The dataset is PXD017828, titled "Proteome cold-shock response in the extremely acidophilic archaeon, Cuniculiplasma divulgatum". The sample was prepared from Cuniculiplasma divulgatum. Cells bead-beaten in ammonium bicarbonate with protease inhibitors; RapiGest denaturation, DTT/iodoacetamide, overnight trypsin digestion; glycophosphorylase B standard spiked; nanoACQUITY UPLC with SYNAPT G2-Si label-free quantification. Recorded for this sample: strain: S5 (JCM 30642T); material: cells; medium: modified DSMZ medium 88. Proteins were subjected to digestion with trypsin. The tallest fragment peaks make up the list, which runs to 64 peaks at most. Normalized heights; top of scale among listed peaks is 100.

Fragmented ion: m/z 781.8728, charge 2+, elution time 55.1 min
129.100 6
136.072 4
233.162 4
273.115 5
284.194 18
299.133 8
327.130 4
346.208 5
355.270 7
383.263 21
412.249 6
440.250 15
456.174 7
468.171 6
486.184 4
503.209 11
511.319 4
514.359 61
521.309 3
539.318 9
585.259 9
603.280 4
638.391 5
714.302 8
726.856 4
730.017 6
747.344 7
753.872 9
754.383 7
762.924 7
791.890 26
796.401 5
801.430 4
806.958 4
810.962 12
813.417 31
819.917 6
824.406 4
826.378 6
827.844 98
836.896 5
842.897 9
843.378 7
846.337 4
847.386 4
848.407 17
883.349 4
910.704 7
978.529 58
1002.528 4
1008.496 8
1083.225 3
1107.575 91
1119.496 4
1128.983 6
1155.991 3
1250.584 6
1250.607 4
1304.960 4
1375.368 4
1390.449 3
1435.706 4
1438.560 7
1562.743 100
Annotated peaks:
ion	m/z
y8	1008.496
y9	1107.575
b2	327.130
b3	456.174
prec	1562.743
First choice: YYEVEQYEQALK 90%
Molecular formula: C72H103N15O24
Theoretical neutral mass: 1561.7300 Da
Intensity explained: 25%
Bonds covered: 3 of 11
From protein: Type III restriction-modification system subunit M (CSP5_1792, A0A1N5WEL5)
Species: Cuniculiplasma divulgatum
Stretches of unproven order: E5-K12